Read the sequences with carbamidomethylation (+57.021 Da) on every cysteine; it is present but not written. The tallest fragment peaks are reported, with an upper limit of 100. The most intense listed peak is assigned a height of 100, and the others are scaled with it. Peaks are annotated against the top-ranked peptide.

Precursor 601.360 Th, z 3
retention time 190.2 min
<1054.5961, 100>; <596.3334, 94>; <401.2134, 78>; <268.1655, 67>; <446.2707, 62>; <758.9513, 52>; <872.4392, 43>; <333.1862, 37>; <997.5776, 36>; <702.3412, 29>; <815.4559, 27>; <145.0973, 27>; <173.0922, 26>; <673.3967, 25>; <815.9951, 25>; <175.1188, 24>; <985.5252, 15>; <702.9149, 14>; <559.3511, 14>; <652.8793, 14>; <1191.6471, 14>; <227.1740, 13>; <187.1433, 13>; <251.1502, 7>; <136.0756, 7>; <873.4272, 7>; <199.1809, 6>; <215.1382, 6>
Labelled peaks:
y1 175.1188
y3 333.1862
y4 446.2707
y5 559.3511
y6 673.3967
y9 997.5776
y10 1054.5961
y11 1191.6471
y11^2+ 596.3334
y12^2+ 652.8793
y14^2+ 758.9513
b2 173.0922
b3-H2O 268.1655
a2 145.0973
internal-TL-CO 187.1433
internal-LL-CO 199.1809
internal-TL 215.1382
internal-LL 227.1740
internal-LH 251.1502
Shortlist:
- ATLLVLHGPNLNLLGTR, probability 99%
Formula: C81H140N24O22
Cleavages seen: 11 of 16
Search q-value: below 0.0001
Source protein: 3-dehydroquinate dehydratase 1 (aroQ1, Q88QD4)
Residues: 2-18
Measured neutral mass: 1801.058 Da
Residues the ladder does not order: A1-T2, L4-V5, P9-L11, G15-T16

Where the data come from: The material is from Pseudomonas putida KT2440. Conditions of this sample: strain: PaW85 (KT2440 isogenic); material: whole cells; genotype: rluA deletion; medium: M9 glucose + casamino acids; time: mid-log phase. Digested with trypsin. The mass spectrometer was LTQ Orbitrap XL.